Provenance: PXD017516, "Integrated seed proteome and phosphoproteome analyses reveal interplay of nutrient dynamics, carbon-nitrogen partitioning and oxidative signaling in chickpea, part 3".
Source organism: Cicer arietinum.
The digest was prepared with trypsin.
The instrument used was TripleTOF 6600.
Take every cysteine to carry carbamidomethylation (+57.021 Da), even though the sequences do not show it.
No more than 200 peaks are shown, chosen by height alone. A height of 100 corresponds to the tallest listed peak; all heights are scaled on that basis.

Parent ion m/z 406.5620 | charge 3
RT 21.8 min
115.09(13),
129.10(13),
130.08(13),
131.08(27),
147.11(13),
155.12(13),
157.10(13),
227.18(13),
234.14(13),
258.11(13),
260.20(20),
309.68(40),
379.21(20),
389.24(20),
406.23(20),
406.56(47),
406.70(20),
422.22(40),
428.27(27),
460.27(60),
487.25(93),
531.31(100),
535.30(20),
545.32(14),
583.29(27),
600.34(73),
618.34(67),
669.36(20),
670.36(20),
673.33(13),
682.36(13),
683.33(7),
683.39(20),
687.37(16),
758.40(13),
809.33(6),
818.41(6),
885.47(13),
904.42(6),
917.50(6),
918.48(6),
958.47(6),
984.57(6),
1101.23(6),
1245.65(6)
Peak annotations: y1-NH3 at 130.08, y1 at 147.11, y2 at 260.20, y6++ at 309.68, y3 at 389.24, precursor+++ at 406.56, y4 at 460.27, b5 at 487.25, y5 at 531.31, b6 at 600.34, y6 at 618.34, b7-H2O at 669.36, b7 at 687.37, b8 at 758.40, y9-H2O at 885.47, b10 at 958.47
Best match: KSVGDLSAAELK
Posterior probability: 0.99
Mods: none | Precursor mass error: -1.8 ppm | Backbone bonds with an ion: 7 of 11 | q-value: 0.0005 | From protein: Phosphoglycerate kinase (LOC101506903, A0A1S2XIN0) | Organism: Cicer arietinum | Precursor neutral mass: 1216.664 Da | Residues whose order the peaks leave open: K1-D5